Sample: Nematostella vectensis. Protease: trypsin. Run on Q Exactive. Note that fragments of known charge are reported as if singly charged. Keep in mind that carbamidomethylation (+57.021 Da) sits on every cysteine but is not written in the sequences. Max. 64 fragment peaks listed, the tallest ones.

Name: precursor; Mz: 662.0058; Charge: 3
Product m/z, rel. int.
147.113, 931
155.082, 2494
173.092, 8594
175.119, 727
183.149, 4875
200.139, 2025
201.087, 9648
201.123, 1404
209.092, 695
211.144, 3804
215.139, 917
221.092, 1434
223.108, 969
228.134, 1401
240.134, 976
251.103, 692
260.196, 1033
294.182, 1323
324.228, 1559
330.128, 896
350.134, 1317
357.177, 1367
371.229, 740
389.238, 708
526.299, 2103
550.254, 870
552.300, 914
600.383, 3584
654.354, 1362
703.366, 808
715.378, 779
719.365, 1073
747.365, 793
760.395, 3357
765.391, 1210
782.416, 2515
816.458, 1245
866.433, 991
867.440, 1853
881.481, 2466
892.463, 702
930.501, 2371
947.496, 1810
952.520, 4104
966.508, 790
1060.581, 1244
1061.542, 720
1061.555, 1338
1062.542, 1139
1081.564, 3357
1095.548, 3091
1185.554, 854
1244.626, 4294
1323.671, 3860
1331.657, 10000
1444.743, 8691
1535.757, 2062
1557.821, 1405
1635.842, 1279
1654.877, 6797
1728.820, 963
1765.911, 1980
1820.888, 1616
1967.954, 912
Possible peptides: {"AEEPILSYEAVQQHELK": "99%"}
Modifications: none | Chemical formula: C88H138N22O30 | Error: +0.3 ppm | Explained intensity: 65% | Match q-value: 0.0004 | Source protein: Uncharacterized protein (NEMVEDRAFT_v1g161775, A7RR66) | Protein positions: 156-172 | Organism: Nematostella vectensis | Precursor neutral mass: 1982.996 Da | Order not shown by the fragments: A1-E2
What each peak is:
mz,ion
147.113,y1
173.092,a2
183.149,int(PI-CO)
200.139,int(VQ-CO)
201.087,b2
201.123,int(LS)
211.144,int(PI)
223.108,int(SY-CO)
228.134,int(VQ)
251.103,int(SY)
260.196,y2
324.228,int(PIL)
330.128,b3
371.229,y3-H2O
389.238,y3
526.299,y4
552.300,y14+++
654.354,y5
703.366,int(PILSYE)
765.391,y6-NH3
782.416,y6
881.481,y7
892.463,y15++
952.520,y8
1081.564,y9
1244.626,y10
1331.657,y11
1444.743,y12
1557.821,y13
1654.877,y14
1765.911,y15-H2O